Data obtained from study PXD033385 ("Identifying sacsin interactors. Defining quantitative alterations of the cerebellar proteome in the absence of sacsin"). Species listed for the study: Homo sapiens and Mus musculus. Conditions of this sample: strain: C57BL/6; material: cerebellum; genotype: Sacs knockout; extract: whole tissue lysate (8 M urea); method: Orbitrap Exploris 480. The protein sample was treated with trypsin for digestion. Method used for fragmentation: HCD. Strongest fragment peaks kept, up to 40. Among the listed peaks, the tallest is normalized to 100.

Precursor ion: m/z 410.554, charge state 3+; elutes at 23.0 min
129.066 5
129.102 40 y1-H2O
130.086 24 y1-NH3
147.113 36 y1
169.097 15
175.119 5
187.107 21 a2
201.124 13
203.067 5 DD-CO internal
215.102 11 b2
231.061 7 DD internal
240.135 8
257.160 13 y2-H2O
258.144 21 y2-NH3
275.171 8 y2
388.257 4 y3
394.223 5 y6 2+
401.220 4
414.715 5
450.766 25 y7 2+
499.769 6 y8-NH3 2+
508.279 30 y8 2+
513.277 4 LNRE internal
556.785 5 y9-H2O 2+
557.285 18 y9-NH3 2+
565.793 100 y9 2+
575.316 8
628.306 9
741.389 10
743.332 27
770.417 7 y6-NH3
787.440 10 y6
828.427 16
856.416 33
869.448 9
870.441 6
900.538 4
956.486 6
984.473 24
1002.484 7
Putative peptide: VDDLNREIQK (secure, 99%)
Modifications: none
Elemental formula: C51H88N16O19
Monoisotopic mass: 1228.6412 Da
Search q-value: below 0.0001
Protein: Formin-binding protein 1 (Fnbp1, Q80TY0)
Residues: 417-426
Precursor neutral mass: 1228.640 Da